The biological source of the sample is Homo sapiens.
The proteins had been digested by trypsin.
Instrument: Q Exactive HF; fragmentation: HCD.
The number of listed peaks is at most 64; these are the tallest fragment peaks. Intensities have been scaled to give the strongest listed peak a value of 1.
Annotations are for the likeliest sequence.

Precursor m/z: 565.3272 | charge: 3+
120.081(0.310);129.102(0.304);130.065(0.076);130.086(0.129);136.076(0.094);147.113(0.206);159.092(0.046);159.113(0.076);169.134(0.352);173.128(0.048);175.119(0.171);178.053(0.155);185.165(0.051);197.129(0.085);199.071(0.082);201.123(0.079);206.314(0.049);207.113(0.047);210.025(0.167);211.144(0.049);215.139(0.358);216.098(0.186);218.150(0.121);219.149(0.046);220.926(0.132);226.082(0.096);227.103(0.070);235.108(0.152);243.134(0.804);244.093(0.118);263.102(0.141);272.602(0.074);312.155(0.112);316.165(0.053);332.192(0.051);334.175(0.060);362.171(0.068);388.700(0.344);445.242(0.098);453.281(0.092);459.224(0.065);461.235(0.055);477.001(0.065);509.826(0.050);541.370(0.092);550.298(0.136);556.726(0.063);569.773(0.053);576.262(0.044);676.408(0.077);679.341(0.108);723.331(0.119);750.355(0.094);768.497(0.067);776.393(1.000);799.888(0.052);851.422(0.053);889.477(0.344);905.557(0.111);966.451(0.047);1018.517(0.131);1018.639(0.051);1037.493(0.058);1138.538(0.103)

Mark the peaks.
120.081 [imm. F] | 129.102 [y1-H2O] | 130.086 [y1-NH3] | 147.113 [y1] | 201.123 [y2-NH3] | 216.098 [a2] | 218.150 [y2] | 226.082 [b2-H2O] | 244.093 [b2] | 316.165 [int. VSF-H2O] | 334.175 [int. VSF] | 453.281 [y8(2+)] | 509.826 [y9(2+)] | 541.370 [y5] | 676.408 [y12(2+)] | 768.497 [y7] | 905.557 [y8] | 1018.639 [y9]

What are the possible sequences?
- NEVSFVIHNLPIIAK (99%)
Likely interfering peptide: IELPELFDR (2+, m/z 566.31): 175.119 [y1] | 243.134 [b2] | 550.298 [y4] | 679.341 [y5] | 776.393 [y6] | 889.477 [y7] | 1018.517 [y8]